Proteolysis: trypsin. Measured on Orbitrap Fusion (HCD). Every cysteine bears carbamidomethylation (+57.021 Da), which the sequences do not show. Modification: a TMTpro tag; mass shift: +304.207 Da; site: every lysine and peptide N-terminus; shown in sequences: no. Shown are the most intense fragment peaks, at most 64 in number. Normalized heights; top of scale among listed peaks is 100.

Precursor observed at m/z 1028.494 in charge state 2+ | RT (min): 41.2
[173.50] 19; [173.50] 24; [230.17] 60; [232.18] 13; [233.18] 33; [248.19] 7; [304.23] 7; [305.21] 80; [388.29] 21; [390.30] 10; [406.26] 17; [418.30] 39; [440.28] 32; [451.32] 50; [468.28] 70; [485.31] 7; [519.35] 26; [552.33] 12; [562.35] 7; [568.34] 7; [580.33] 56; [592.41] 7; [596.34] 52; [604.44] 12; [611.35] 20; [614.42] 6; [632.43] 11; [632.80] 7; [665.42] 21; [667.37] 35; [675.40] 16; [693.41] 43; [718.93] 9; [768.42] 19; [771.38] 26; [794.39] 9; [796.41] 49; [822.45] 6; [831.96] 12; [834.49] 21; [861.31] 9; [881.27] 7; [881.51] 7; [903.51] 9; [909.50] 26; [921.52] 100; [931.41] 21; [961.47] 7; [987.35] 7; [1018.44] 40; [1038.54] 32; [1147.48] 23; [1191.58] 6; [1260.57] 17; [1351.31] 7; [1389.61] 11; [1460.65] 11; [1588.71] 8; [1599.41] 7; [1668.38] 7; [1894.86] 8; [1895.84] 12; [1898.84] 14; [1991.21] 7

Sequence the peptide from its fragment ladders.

The uncharged mass of the precursor at m/z 1028.494 (2+) is 2054.973 Da.

y ladder, starting at 19.018 for water plus a proton, read from the C-terminus:
y1 451.32: +432.30 = K(+304.21)
y2 611.35: +160.03 = C(+57.02)
y3 771.38: +160.03 = C(+57.02)
y4 931.41: +160.03 = C(+57.02)
y5 1018.44: +87.03 = S
y6 1147.48: +129.04 = E
y7 1260.57: +113.09 = L/I
y8 1389.61: +129.04 = E
y9 1460.65: +71.04 = A
y10 1588.71: +128.06 = Q
Interval from the last y ion to the full peptide (MH+): 467.27 = Y with the terminal +304.21

b ions in order from the N-terminus, measured from a proton (1.007):
b1 468.28: +467.27 = Y with the terminal +304.21
b2 596.34: +128.06 = Q
b3 667.37: +71.03 = A
b4 796.41: +129.04 = E
b5 909.50: +113.09 = L/I
b6 1038.54: +129.04 = E

The spectrum matches YQAELESCCCK, whose calculated mass is 2054.972 Da. These steps cannot tell L from I.

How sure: confident, 99%
Annotated peaks: y1 (451.32), y2 (611.35), y3 (771.38), y4 (931.41), y5 (1018.44), y6 (1147.48), y7 (1260.57), y8 (1389.61), y9 (1460.65), y10 (1588.71), b1 (468.28), b2 (596.34), b3 (667.37), b4 (796.41), b5 (909.50), b6 (1038.54), a1 (440.28), a2 (568.34), a4 (768.42), a5 (881.51), cleaved tag (305.21)